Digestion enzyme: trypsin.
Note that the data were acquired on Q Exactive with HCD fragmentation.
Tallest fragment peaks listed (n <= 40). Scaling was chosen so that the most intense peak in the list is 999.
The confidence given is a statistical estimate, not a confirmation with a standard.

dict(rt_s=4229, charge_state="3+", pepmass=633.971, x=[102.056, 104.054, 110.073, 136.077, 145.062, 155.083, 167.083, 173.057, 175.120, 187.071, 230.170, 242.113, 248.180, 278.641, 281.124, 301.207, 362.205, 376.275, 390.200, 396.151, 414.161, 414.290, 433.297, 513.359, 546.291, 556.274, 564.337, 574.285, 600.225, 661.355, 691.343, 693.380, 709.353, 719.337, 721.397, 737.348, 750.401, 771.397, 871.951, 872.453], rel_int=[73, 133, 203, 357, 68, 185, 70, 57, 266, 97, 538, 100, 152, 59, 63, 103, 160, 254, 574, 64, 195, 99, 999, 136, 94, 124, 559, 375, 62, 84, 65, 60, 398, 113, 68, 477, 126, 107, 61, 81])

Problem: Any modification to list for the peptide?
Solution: Yes, it has a TMT 6/10/11-plex tag on the N-terminus, carbamidomethylation on C1 and a TMT 6/10/11-plex tag on K14.

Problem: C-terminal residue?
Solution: Lysine, written K.

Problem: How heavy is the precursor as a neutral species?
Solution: The expression (m/z − 1.00728) × 3 evaluates to 1898.891 Da.

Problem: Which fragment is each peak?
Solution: immonium E at 102.056, immonium M at 104.054, immonium Y at 136.077, int GS at 145.062, int PG at 155.083, int GD at 173.057, int GE at 187.071, whole tag at 230.170, int PGS at 242.113, a1 at 362.205, y1 at 376.275, b1 at 390.200, int PGSGD at 414.161, y2 at 433.297, a3 at 546.291, b3-H2O at 556.274, y3 at 564.337, b3 at 574.285, y4 at 693.380, a4 at 709.353, b4-H2O at 719.337, b4 at 737.348, y5 at 750.401

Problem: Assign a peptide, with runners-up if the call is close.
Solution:
1. [+229.1629]-C[+57.0215]PSYPGSGDGEMGK[+229.1629]	0.99

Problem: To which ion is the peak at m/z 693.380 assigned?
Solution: m/z 693.380 is labelled y4, which refers to the last 4 residues (EMGK), charge 1+.

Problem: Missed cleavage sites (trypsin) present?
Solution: Missed cleavages: none.